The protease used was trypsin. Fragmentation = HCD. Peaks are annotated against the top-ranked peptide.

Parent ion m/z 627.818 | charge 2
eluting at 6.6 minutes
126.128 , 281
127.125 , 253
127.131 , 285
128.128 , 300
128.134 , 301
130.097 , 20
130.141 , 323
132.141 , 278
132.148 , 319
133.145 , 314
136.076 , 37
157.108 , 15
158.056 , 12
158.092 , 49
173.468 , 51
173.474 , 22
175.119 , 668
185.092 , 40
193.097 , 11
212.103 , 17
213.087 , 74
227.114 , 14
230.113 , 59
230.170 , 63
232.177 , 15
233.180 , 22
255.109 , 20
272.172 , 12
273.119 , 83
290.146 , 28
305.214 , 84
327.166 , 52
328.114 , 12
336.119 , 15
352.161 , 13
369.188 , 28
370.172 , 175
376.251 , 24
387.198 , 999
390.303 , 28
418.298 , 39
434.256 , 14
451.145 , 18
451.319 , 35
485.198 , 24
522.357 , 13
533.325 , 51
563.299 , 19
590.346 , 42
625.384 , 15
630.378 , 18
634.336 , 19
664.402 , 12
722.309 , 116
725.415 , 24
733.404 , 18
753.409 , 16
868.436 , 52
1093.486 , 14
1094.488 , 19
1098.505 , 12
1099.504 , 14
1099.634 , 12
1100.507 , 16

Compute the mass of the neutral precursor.
That works out to 1253.621 Da: (m/z − 1.00728) × 2.

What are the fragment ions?
136.076: Imm-Y, 157.108: y1-H2O, 158.092: y1-NH3, 175.119: y1, 185.092: int(DP-CO), 213.087: int(DP), 273.119: y2-NH3, 290.146: y2, 305.214: tag ion, 328.114: int(DPD), 336.119: int(DGY), 369.188: y3-H2O, 370.172: y3-NH3, 387.198: y3, 390.303: a1, 418.298: b1, 451.145: int(DGYD), 485.198: y4-NH3, 533.325: b2, 590.346: b3, 722.309: y6, 725.415: a4, 753.409: b4, 868.436: b5

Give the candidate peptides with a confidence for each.
(+304.21)-LDGYDPDR
Assignment confidence: secure, 99%

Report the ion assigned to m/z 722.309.
m/z 722.309 = y6; the last 6 residues (GYDPDR), charge 1+.